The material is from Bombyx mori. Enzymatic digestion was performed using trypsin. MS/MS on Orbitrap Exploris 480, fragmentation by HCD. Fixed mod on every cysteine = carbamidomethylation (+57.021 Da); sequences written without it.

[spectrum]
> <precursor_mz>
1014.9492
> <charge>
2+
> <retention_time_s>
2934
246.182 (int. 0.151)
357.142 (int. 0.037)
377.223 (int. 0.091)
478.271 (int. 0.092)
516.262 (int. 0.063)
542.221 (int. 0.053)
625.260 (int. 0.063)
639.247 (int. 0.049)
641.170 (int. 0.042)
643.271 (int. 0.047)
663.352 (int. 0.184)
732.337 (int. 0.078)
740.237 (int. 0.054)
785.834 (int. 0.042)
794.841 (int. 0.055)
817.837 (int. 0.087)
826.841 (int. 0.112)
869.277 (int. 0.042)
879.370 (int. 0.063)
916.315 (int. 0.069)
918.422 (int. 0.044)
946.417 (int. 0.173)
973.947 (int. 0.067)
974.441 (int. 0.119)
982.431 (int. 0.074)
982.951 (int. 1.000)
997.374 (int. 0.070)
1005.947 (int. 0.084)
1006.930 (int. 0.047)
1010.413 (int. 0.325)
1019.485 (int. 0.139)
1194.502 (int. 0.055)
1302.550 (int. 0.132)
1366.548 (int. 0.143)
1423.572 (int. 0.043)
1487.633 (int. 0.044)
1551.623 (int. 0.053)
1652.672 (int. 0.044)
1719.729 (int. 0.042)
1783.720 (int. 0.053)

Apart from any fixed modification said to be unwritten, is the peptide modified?
Yes. To report: oxidation on M7.

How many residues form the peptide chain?
Residues: 18.

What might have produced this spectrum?
RVMESEM[Oxidation]MPSGDGQTMVK (0.95)

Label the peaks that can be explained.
[(246.182, "y2"), (377.223, "y3"), (478.271, "y4"), (663.352, "y6"), (1019.485, "y10"), (516.262, "b4"), (732.337, "b6"), (879.370, "b7"), (1010.413, "b8"), (1194.502, "b10"), (1366.548, "b12"), (1423.572, "b13"), (1551.623, "b14"), (1652.672, "b15"), (826.841, "b15++"), (1783.720, "b16"), (946.417, "b8-CH4SO"), (1302.550, "b12-CH4SO"), (1487.633, "b14-CH4SO"), (817.837, "b15-H2O++"), (1719.729, "b16-CH4SO"), (982.951, "precursor-CH4SO++"), (1005.947, "precursor-H2O++"), (357.142, "internal PSGD"), (542.221, "internal PSGDGQ")]

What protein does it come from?
Sex-specific storage-protein 1 (SP1, P09179), residues 589 to 606; number of other genes with the same peptide: 1.

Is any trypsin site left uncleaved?
1, on the C-terminal side of R1.

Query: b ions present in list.
b4, b6, b7, b8, b10, b12, b13, b14, b15 and b16.